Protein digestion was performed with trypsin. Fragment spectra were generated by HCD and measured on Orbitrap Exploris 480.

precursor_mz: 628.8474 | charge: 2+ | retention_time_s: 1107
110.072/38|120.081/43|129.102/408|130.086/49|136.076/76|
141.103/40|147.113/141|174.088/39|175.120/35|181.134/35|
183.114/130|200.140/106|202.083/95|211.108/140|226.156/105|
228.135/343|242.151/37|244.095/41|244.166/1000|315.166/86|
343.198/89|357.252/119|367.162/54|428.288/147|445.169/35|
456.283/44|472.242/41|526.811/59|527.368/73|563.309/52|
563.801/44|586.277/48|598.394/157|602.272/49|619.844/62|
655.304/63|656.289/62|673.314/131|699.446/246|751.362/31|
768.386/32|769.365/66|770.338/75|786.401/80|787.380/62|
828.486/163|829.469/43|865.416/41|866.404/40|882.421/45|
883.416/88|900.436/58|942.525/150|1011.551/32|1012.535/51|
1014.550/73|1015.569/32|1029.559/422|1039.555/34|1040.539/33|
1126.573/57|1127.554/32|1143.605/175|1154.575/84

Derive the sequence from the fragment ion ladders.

The precursor, m/z 628.8474 with charge state 2+, has neutral mass 1255.680 Da.

y series from the C-terminal end, starting value H2O + H+ (19.018):
y1 147.113: +128.095 = K
y2 244.166: +97.053 = P
y3 357.252: +113.086 = L/I
y4 428.288: +71.036 = A
y6 598.394: +170.106 = a mass that would fit A + V, or G + L/I
y7 699.446: +101.052 = T
y8 828.486: +129.040 = E
y9 942.525: +114.039 = N
y10 1029.559: +87.034 = S
y11 1143.605: +114.046 = N
Step from the last y ion to MH+: 113.08 = L/I

b series, N-terminal end first, starting from the mass of a proton (1.007):
b2 228.135: +227.128 = a mass that would fit A + R, or L/I + N, or Q + V
b3 315.166: +87.031 = S
b(n) 900.436: +585.270 = a stretch that the mass alone does not identify
Final b -> MH+ less water: 338.24 = a stretch that the mass alone does not identify

Combined: LNSNET<gap 170.106>ALPK. These steps give only the mass of each gap. Leu and Ile weigh the same, so both are written L.

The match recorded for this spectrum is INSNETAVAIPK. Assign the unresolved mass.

AV accounts for the 170.106 gap (calc. 170.106).
Calculated mass 1255.677 Da; observed 1255.680 Da.

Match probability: 0.99
Peak labels: {"147.113": "y1", "244.166": "y2", "357.252": "y3", "428.288": "y4", "598.394": "y6", "699.446": "y7", "828.486": "y8", "942.525": "y9", "1029.559": "y10", "1143.605": "y11", "228.135": "b2", "315.166": "b3", "900.436": "b9", "129.102": "y1-H2O", "130.086": "y1-NH3", "226.156": "y2-H2O", "1011.551": "y10-H2O", "1012.535": "y10-NH3", "1126.573": "y11-NH3", "211.108": "b2-NH3", "883.416": "b9-NH3", "200.140": "a2", "619.844": "precursor-H2O++", "174.088": "internal-NS-CO", "202.083": "internal-NS", "242.151": "internal-AVA", "244.095": "internal-NE", "343.198": "internal-TAVA", "445.169": "internal-NSNE"}